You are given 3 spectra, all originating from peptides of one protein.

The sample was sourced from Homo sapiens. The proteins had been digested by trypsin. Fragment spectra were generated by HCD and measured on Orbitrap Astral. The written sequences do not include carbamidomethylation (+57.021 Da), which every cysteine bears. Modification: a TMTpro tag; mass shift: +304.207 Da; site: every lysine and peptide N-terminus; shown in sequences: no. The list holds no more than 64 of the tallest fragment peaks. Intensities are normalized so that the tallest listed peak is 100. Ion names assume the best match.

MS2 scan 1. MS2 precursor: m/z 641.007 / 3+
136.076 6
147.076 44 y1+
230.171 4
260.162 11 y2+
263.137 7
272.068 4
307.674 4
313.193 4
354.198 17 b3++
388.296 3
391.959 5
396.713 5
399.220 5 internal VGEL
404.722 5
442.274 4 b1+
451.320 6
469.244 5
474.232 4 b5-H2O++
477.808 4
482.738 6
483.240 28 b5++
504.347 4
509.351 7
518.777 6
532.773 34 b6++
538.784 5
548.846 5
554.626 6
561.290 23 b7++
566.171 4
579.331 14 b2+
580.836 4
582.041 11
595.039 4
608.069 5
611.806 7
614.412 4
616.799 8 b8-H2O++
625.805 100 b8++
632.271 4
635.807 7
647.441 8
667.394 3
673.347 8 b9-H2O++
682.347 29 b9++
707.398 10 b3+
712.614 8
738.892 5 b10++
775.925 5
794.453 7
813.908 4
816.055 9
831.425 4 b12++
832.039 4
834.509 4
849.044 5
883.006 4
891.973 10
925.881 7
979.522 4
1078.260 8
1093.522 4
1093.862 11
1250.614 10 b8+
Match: HHQEEVGELLGQIQ
Confidence: confident

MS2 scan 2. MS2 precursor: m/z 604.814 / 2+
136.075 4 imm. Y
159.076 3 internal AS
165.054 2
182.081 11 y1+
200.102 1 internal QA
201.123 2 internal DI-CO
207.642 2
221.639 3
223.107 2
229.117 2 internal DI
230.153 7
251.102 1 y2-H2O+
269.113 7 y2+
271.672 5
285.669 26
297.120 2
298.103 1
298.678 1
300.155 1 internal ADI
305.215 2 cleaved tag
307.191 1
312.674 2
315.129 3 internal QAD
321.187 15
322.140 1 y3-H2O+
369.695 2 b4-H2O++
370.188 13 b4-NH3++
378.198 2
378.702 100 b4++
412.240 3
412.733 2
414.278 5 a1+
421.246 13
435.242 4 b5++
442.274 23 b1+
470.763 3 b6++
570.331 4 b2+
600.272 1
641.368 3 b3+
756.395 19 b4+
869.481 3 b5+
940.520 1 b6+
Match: HQADIASY
Confidence: confident

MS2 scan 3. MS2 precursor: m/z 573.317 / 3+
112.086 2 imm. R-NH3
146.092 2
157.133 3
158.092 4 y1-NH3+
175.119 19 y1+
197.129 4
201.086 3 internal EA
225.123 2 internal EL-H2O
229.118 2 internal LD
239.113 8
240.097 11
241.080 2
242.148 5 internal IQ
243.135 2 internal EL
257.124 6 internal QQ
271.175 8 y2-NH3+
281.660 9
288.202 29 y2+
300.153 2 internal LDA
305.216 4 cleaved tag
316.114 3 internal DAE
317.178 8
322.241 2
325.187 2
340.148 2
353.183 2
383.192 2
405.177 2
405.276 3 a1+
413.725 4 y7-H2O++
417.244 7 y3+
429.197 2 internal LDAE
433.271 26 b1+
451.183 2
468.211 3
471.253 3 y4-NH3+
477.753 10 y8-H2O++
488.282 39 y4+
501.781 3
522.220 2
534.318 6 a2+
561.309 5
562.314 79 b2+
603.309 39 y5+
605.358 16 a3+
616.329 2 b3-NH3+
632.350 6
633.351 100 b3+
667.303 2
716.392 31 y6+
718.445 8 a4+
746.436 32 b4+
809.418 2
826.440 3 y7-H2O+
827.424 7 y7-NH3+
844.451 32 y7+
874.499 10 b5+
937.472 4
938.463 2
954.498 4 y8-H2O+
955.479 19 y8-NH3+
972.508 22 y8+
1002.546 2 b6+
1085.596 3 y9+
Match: QEAIQQLDAELR
Confidence: confident

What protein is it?
Neurofilament heavy polypeptide (NEFH, P12036).

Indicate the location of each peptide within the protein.
HHQEEVGELLGQIQ (233-246), HQADIASY (353-360), QEAIQQLDAELR (361-372).

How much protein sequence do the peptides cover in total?
Of the 1020 residues in the protein, the peptides cover 34, or 3%.